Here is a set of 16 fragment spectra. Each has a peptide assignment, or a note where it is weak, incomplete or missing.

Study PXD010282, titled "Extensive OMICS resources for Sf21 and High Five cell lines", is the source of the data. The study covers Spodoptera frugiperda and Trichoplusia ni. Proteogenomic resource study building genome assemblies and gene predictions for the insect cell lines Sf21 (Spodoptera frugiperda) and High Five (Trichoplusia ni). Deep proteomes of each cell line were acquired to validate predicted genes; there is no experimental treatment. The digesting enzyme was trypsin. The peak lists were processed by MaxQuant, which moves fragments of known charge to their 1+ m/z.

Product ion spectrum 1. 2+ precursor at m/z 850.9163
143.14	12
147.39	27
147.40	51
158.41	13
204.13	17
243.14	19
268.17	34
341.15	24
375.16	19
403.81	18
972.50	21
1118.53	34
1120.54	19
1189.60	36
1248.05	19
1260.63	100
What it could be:
* GDPAVAAWVAEDETLR picked at isotope +1 (medium, 75%)
* something unlisted (very low, 25%)
Explained peaks:
143.14	12	none
147.39	27	none
147.40	51	none
158.41	13	none
204.13	17	none
243.14	19	none
268.17	34	int PAV
341.15	24	b4
375.16	19	none
403.81	18	none
972.50	21	none
1118.53	34	y9
1120.54	19	none
1189.60	36	y10
1248.05	19	none
1260.63	100	y11

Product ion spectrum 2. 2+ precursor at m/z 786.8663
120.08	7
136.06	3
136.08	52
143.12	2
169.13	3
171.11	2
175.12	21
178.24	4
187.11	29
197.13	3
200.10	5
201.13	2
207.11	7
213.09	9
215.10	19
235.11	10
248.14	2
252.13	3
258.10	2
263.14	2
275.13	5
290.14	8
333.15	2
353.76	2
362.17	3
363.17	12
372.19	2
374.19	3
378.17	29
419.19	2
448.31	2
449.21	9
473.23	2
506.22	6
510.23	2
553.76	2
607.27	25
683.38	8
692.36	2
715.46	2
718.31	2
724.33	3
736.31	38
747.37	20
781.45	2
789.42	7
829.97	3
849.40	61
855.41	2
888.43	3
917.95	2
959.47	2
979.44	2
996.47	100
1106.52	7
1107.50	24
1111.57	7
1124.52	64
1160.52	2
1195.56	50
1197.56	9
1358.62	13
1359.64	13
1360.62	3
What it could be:
* DVYAQFLETSEDR (high, 99%)
Bond coverage: 11 of 12
Explained peaks:
120.08	7	imm. F
136.06	3	none
136.08	52	imm. Y
143.12	2	none
169.13	3	none
171.11	2	none
175.12	21	y1
178.24	4	none
187.11	29	a2
197.13	3	none
200.10	5	int AQ
201.13	2	none
207.11	7	int YA-CO
213.09	9	none
215.10	19	b2
235.11	10	int YA
248.14	2	none
252.13	3	none
258.10	2	none
263.14	2	int VY
275.13	5	none
290.14	8	y2
333.15	2	none
353.76	2	none
362.17	3	none
363.17	12	int YAQ
372.19	2	none
374.19	3	none
378.17	29	b3
419.19	2	y3
448.31	2	none
449.21	9	b4
473.23	2	none
506.22	6	y4
510.23	2	int YAQF
553.76	2	y9-H2O²⁺
607.27	25	y5
683.38	8	none
692.36	2	none
715.46	2	none
718.31	2	y6-H2O
724.33	3	b6
736.31	38	y6
747.37	20	none
781.45	2	none
789.42	7	none
829.97	3	none
849.40	61	y7
855.41	2	none
888.43	3	none
917.95	2	none
959.47	2	none
979.44	2	y8-NH3
996.47	100	y8
1106.52	7	y9-H2O
1107.50	24	y9-NH3
1111.57	7	none
1124.52	64	y9
1160.52	2	none
1195.56	50	y10
1197.56	9	none
1358.62	13	y11
1359.64	13	none
1360.62	3	none

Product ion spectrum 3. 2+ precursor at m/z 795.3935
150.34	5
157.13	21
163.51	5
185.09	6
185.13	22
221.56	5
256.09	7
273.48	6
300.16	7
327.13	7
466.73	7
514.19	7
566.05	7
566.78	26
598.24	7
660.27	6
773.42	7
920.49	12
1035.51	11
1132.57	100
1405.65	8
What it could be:
* ALDSAPN(deam)FGNEVQVK (fairly high, 90%)
Bond coverage: 6 of 14 | From protein: Serine/threonine-protein kinase RIO3 (LOC113503675, A0A7E5WN18)
Explained peaks:
150.34	5	none
157.13	21	a2
163.51	5	none
185.09	6	none
185.13	22	b2
221.56	5	none
256.09	7	none
273.48	6	none
300.16	7	b3
327.13	7	none
466.73	7	none
514.19	7	none
566.05	7	none
566.78	26	y10²⁺
598.24	7	none
660.27	6	int PN(deam)FGNE
773.42	7	y7
920.49	12	y8
1035.51	11	y9
1132.57	100	y10
1405.65	8	y13

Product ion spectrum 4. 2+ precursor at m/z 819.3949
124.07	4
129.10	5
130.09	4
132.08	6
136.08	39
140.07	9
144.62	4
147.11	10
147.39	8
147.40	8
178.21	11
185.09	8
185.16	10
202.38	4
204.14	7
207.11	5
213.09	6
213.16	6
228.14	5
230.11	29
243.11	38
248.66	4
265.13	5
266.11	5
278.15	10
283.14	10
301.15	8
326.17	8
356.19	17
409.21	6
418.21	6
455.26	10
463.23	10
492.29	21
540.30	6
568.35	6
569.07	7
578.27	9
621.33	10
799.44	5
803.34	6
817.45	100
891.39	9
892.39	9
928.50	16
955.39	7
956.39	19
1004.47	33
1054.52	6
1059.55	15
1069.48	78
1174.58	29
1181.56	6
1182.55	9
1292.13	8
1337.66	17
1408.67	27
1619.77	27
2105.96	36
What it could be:
* QTAYN(deam)NQPVETLMK (high, 98%)
Bond coverage: 9 of 13 | From protein: Bleomycin hydrolase (LOC113502864, A0A7E5WI75)
Explained peaks:
124.07	4	none
129.10	5	y1-H2O
130.09	4	y1-NH3
132.08	6	none
136.08	39	imm. Y
140.07	9	none
144.62	4	none
147.11	10	y1
147.39	8	none
147.40	8	none
178.21	11	none
185.09	8	none
185.16	10	none
202.38	4	none
204.14	7	none
207.11	5	none
213.09	6	b2-NH3
213.16	6	none
228.14	5	none
230.11	29	b2
243.11	38	int NQ
248.66	4	none
265.13	5	none
266.11	5	none
278.15	10	y2
283.14	10	b3-H2O
301.15	8	b3
326.17	8	int PVE
356.19	17	none
409.21	6	none
418.21	6	none
455.26	10	none
463.23	10	none
492.29	21	y4
540.30	6	int PVETL
568.35	6	none
569.07	7	none
578.27	9	none
621.33	10	y5
799.44	5	y7-H2O
803.34	6	b7-H2O
817.45	100	y7
891.39	9	none
892.39	9	none
928.50	16	none
955.39	7	none
956.39	19	none
1004.47	33	none
1054.52	6	none
1059.55	15	y9
1069.48	78	none
1174.58	29	y10
1181.56	6	none
1182.55	9	none
1292.13	8	none
1337.66	17	none
1408.67	27	y12
1619.77	27	none
2105.96	36	none

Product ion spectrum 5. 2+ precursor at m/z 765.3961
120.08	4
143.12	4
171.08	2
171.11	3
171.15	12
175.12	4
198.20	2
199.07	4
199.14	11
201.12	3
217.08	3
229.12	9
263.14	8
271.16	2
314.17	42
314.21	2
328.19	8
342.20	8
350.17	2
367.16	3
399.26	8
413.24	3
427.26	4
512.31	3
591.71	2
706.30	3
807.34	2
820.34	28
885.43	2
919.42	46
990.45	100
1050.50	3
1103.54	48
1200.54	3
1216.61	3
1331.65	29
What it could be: no reliable match

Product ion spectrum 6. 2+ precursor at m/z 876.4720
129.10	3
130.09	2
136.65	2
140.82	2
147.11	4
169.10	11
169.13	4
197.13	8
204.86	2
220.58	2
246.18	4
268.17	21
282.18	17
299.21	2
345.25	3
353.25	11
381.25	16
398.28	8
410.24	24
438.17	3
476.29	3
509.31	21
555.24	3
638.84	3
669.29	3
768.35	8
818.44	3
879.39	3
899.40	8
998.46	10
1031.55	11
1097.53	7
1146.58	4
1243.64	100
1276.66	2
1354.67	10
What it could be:
* VPALQPN(deam)NVENVMVVK (fairly high, 95%)
Bond coverage: 11 of 15 | From protein: Uncharacterized protein LOC113498285 (LOC113498285, A0A7E5W162)
Explained peaks:
129.10	3	y1-H2O
130.09	2	y1-NH3
136.65	2	none
140.82	2	none
147.11	4	y1
169.10	11	int PA
169.13	4	a2
197.13	8	b2
204.86	2	none
220.58	2	none
246.18	4	y2
268.17	21	b3
282.18	17	int PAL
299.21	2	none
345.25	3	y3
353.25	11	a4
381.25	16	b4
398.28	8	none
410.24	24	int PALQ
438.17	3	none
476.29	3	y4
509.31	21	b5
555.24	3	int PN(deam)NVE
638.84	3	none
669.29	3	none
768.35	8	none
818.44	3	y7
879.39	3	none
899.40	8	none
998.46	10	none
1031.55	11	y9
1097.53	7	none
1146.58	4	y10
1243.64	100	y11
1276.66	2	b12
1354.67	10	y12-NH3

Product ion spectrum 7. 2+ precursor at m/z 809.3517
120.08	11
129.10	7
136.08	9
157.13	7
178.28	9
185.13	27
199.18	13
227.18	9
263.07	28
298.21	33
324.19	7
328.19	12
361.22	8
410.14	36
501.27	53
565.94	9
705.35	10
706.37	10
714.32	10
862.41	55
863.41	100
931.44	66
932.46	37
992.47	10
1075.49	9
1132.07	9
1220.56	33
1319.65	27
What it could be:
* M(ox)DFEFPEGFPADAK picked at isotope +1 (fairly high, 90%)
Bond coverage: 5 of 13
Explained peaks:
120.08	11	imm. F
129.10	7	y1-H2O
136.08	9	none
157.13	7	none
178.28	9	none
185.13	27	none
199.18	13	none
227.18	9	none
263.07	28	b2
298.21	33	none
324.19	7	none
328.19	12	none
361.22	8	none
410.14	36	b3
501.27	53	y5
565.94	9	none
705.35	10	y7
706.37	10	none
714.32	10	none
862.41	55	none
863.41	100	none
931.44	66	y9
932.46	37	none
992.47	10	none
1075.49	9	none
1132.07	9	none
1220.56	33	none
1319.65	27	none

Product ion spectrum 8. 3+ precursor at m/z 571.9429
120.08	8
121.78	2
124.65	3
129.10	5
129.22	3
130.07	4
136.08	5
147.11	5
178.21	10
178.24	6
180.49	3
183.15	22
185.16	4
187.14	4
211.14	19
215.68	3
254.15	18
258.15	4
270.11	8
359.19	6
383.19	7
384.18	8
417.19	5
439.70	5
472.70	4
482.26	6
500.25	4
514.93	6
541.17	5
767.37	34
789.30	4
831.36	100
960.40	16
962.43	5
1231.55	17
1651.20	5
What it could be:
* GDPLVGTIEPSM(ox)HMGR picked at isotope +1 (low, 45%)
* GDPLVGTIEPSMHM(ox)GR picked at isotope +1 (low, 40%)
* something unlisted (very low, 15%)
Positional isomers that this scan does not fully resolve.
From protein: Exocyst complex component 2 (LOC113492860, A0A7E5VDK1)
Explained peaks (top candidate):
120.08	8	none
121.78	2	none
124.65	3	none
129.10	5	none
129.22	3	none
130.07	4	none
136.08	5	none
147.11	5	none
178.21	10	none
178.24	6	none
180.49	3	none
183.15	22	int PL-CO
185.16	4	none
187.14	4	none
211.14	19	int PL
215.68	3	none
254.15	18	none
258.15	4	int VGT
270.11	8	b3
359.19	6	none
383.19	7	b4
384.18	8	none
417.19	5	none
439.70	5	none
472.70	4	none
482.26	6	b5
500.25	4	none
514.93	6	none
541.17	5	none
767.37	34	none
789.30	4	none
831.36	100	y7
960.40	16	y8
962.43	5	none
1231.55	17	y11
1651.20	5	none

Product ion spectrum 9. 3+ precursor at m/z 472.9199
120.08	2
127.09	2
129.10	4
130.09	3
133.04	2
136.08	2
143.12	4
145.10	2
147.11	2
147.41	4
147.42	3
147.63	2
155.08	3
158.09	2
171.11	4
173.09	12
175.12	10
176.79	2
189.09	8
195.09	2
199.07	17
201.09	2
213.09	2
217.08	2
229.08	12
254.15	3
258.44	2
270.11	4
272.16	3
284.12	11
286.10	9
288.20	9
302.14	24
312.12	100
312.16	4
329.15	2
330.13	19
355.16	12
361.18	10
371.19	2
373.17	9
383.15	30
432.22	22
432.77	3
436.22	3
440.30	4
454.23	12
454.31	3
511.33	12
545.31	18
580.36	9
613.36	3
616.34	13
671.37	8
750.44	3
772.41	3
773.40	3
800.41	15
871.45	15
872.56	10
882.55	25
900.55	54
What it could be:
* RLLGAC(cam)EALAGER picked at isotope +1 (high, 99%)
Bond coverage: 8 of 12 | From protein: Sorting nexin-2 isoform X1 (LOC113504885, A0A7E5WRC0)
Explained peaks:
120.08	2	none
127.09	2	b2-NH3²⁺
129.10	4	none
130.09	3	none
133.04	2	imm. C(cam)
136.08	2	none
143.12	4	none
145.10	2	none
147.11	2	none
147.41	4	none
147.42	3	none
147.63	2	none
155.08	3	none
158.09	2	y1-NH3
171.11	4	none
173.09	12	none
175.12	10	y1
176.79	2	none
189.09	8	none
195.09	2	none
199.07	17	none
201.09	2	none
213.09	2	none
217.08	2	none
229.08	12	none
254.15	3	none
258.44	2	none
270.11	4	none
272.16	3	none
284.12	11	none
286.10	9	none
288.20	9	none
302.14	24	none
312.12	100	none
312.16	4	none
329.15	2	none
330.13	19	none
355.16	12	none
361.18	10	y3
371.19	2	int LAGE
373.17	9	none
383.15	30	none
432.22	22	y4
432.77	3	none
436.22	3	b8²⁺
440.30	4	b4
454.23	12	none
454.31	3	none
511.33	12	b5
545.31	18	y5
580.36	9	none
613.36	3	none
616.34	13	y6
671.37	8	b6
750.44	3	none
772.41	3	a7
773.40	3	none
800.41	15	b7
871.45	15	b8
872.56	10	none
882.55	25	none
900.55	54	none

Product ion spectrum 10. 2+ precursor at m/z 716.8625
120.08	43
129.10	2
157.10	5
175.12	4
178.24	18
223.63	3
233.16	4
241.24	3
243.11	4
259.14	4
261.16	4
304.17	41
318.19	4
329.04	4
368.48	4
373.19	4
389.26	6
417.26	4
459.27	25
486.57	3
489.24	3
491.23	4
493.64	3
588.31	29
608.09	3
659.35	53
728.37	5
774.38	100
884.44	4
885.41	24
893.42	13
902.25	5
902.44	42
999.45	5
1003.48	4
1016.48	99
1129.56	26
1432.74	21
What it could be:
* VGFLNQN(deam)AEGNLR (high, 99%)
Bond coverage: 9 of 12 | From protein: 5'-nucleotidase (LOC113508579, A0A7E5X2R7)
Explained peaks:
120.08	43	imm. F
129.10	2	a2
157.10	5	b2
175.12	4	y1
178.24	18	none
223.63	3	none
233.16	4	int FL-CO
241.24	3	none
243.11	4	int NQ
259.14	4	none
261.16	4	int FL
304.17	41	b3
318.19	4	none
329.04	4	none
368.48	4	none
373.19	4	none
389.26	6	none
417.26	4	none
459.27	25	y4
486.57	3	none
489.24	3	none
491.23	4	none
493.64	3	none
588.31	29	y5
608.09	3	none
659.35	53	b6
728.37	5	none
774.38	100	b7
884.44	4	none
885.41	24	y8-NH3
893.42	13	none
902.25	5	none
902.44	42	y8
999.45	5	y9-NH3
1003.48	4	none
1016.48	99	y9
1129.56	26	y10
1432.74	21	none

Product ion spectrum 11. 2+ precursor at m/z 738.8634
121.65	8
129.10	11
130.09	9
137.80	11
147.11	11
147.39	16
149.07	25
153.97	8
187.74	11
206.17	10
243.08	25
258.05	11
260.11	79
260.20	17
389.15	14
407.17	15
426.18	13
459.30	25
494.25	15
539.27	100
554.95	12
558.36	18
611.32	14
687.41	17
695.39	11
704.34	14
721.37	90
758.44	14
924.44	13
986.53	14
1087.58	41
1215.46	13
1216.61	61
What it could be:
* MQETNNAEVAQLK picked at isotope +1 (high, 99%)
Bond coverage: 9 of 12 | From protein: Golgin subfamily A member 5 isoform X1 (LOC113499179, A0A7E5W3X4)
Explained peaks:
121.65	8	none
129.10	11	y1-H2O
130.09	9	y1-NH3
137.80	11	none
147.11	11	y1
147.39	16	none
149.07	25	none
153.97	8	none
187.74	11	none
206.17	10	none
243.08	25	b2-NH3
258.05	11	none
260.11	79	b2
260.20	17	y2
389.15	14	b3
407.17	15	none
426.18	13	none
459.30	25	y4
494.25	15	none
539.27	100	none
554.95	12	none
558.36	18	y5
611.32	14	none
687.41	17	y6
695.39	11	none
704.34	14	none
721.37	90	none
758.44	14	y7
924.44	13	none
986.53	14	y9
1087.58	41	y10
1215.46	13	none
1216.61	61	y11

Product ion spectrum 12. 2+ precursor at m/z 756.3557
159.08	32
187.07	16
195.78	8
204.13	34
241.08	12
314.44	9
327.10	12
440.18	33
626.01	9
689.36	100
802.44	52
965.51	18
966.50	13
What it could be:
* GEEETYIGGNVSAGK picked at isotope +1 (fairly high, 90%)
Bond coverage: 5 of 14 | From protein: Protein MCM10 homolog (LOC113499304, A0A7E5W4J0)
Explained peaks:
159.08	32	a2
187.07	16	b2
195.78	8	none
204.13	34	y2
241.08	12	none
314.44	9	none
327.10	12	none
440.18	33	none
626.01	9	none
689.36	100	y8
802.44	52	y9
965.51	18	y10
966.50	13	none

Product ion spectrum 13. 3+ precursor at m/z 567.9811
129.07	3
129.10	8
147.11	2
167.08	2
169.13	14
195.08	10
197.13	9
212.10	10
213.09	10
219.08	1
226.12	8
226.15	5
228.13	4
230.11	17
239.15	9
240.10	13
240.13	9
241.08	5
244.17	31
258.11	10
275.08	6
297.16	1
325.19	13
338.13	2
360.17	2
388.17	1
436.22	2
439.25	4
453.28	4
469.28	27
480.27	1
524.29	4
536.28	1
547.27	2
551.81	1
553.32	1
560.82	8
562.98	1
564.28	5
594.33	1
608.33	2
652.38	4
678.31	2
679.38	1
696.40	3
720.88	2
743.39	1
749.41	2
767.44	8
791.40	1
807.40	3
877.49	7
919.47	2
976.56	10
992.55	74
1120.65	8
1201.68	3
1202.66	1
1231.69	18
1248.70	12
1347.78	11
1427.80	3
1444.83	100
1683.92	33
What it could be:
* QEPVQKPQAQVPQPK (high, 99%)
Bond coverage: 10 of 14 | From protein: Nuclear pore complex protein Nup214 (LOC113491935, A0A7E5V9H4)
Explained peaks:
129.07	3	none
129.10	8	y1-H2O
147.11	2	y1
167.08	2	none
169.13	14	int PV-CO
195.08	10	none
197.13	9	int PV
212.10	10	none
213.09	10	none
219.08	1	none
226.12	8	int PQ
226.15	5	y2-H2O
228.13	4	int VQ
230.11	17	a2
239.15	9	none
240.10	13	b2-H2O
240.13	9	none
241.08	5	b2-NH3
244.17	31	y2
258.11	10	b2
275.08	6	none
297.16	1	int PQA
325.19	13	int PVQ
338.13	2	b3-NH3
360.17	2	none
388.17	1	none
436.22	2	b4-H2O
439.25	4	none
453.28	4	int PVQK
469.28	27	y4
480.27	1	none
524.29	4	int PQAQV
536.28	1	none
547.27	2	none
551.81	1	none
553.32	1	none
560.82	8	y10²⁺
562.98	1	none
564.28	5	b5-H2O
594.33	1	none
608.33	2	b11-H2O²⁺
652.38	4	none
678.31	2	none
679.38	1	y6-NH3
696.40	3	y6
720.88	2	b13-H2O²⁺
743.39	1	none
749.41	2	none
767.44	8	y7
791.40	1	none
807.40	3	none
877.49	7	none
919.47	2	none
976.56	10	none
992.55	74	y9
1120.65	8	y10
1201.68	3	none
1202.66	1	none
1231.69	18	y11-NH3
1248.70	12	y11
1347.78	11	y12
1427.80	3	y13-NH3
1444.83	100	y13
1683.92	33	none

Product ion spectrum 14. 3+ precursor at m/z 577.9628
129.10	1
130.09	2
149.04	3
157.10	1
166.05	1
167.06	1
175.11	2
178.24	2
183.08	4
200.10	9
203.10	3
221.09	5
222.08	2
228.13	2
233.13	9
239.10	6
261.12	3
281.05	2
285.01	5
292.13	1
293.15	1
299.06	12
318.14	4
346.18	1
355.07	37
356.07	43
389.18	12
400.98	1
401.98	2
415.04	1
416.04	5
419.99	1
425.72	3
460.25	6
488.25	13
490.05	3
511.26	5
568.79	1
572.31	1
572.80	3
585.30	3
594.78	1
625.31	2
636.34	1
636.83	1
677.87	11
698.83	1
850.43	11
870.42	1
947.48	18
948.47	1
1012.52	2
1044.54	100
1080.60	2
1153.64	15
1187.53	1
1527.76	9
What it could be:
* AQPYGAVPPPQGQHQR picked at isotope +1 (fairly high, 90%)
Bond coverage: 7 of 15 | From protein: 5'-3' exoribonuclease (LOC113504793, A0A7E5WQL7)
Explained peaks:
129.10	1	none
130.09	2	none
149.04	3	none
157.10	1	none
166.05	1	none
167.06	1	none
175.11	2	none
178.24	2	none
183.08	4	b2-NH3
200.10	9	b2
203.10	3	none
221.09	5	none
222.08	2	none
228.13	2	int GAV
233.13	9	none
239.10	6	none
261.12	3	none
281.05	2	none
285.01	5	none
292.13	1	int YGA
293.15	1	none
299.06	12	none
318.14	4	int PYG
346.18	1	none
355.07	37	none
356.07	43	none
389.18	12	int QPY
400.98	1	none
401.98	2	none
415.04	1	none
416.04	5	none
419.99	1	none
425.72	3	y7²⁺
460.25	6	none
488.25	13	int PYGAV
490.05	3	none
511.26	5	y14³⁺
568.79	1	none
572.31	1	y10²⁺
572.80	3	none
585.30	3	int PYGAVP
594.78	1	none
625.31	2	y5
636.34	1	y12²⁺
636.83	1	none
677.87	11	none
698.83	1	none
850.43	11	y7
870.42	1	none
947.48	18	y8
948.47	1	none
1012.52	2	none
1044.54	100	y9
1080.60	2	none
1153.64	15	none
1187.53	1	none
1527.76	9	none

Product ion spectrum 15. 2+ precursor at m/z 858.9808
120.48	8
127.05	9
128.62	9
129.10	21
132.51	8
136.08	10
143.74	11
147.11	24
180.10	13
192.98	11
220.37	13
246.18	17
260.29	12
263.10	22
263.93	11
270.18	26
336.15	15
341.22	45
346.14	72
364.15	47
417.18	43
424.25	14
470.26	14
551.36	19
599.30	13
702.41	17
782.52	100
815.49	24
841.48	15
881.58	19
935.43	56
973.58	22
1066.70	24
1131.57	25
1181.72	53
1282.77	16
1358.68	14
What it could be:
* (fo)-YATATDGKVPVINIVK (fairly high, 90%)
Bond coverage: 11 of 15
Explained peaks:
120.48	8	none
127.05	9	none
128.62	9	none
129.10	21	y1-H2O
132.51	8	none
136.08	10	imm. Y
143.74	11	none
147.11	24	y1
180.10	13	none
192.98	11	none
220.37	13	none
246.18	17	y2
260.29	12	none
263.10	22	b2
263.93	11	none
270.18	26	none
336.15	15	a3
341.22	45	int INI
346.14	72	b3-H2O
364.15	47	b3
417.18	43	b4-H2O
424.25	14	none
470.26	14	none
551.36	19	none
599.30	13	none
702.41	17	none
782.52	100	y7
815.49	24	none
841.48	15	none
881.58	19	y8
935.43	56	b9
973.58	22	none
1066.70	24	y10
1131.57	25	b11
1181.72	53	y11
1282.77	16	y12
1358.68	14	b13

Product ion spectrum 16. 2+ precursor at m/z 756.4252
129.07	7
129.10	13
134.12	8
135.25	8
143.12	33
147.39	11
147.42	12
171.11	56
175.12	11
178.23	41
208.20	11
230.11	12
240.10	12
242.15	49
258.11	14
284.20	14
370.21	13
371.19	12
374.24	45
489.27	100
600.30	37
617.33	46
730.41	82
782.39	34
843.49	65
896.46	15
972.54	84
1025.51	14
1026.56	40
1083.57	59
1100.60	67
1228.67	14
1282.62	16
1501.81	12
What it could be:
* VALQQEIIQN(deam)NIK (fairly high, 95%)
Bond coverage: 9 of 12 | From protein: Tyrosine--tRNA ligase (LOC113492031, A0A7E5VA03)
Explained peaks:
129.07	7	none
129.10	13	y1-H2O
134.12	8	none
135.25	8	none
143.12	33	a2
147.39	11	none
147.42	12	none
171.11	56	b2
175.12	11	none
178.23	41	none
208.20	11	none
230.11	12	int QE-CO
240.10	12	int QE-H2O
242.15	49	int LQ
258.11	14	int QE
284.20	14	b3
370.21	13	int LQQ
371.19	12	int QEI
374.24	45	y3
489.27	100	y4
600.30	37	y5-NH3
617.33	46	y5
730.41	82	y6
782.39	34	none
843.49	65	y7
896.46	15	none
972.54	84	y8
1025.51	14	none
1026.56	40	none
1083.57	59	y9-NH3
1100.60	67	y9
1228.67	14	none
1282.62	16	none
1501.81	12	none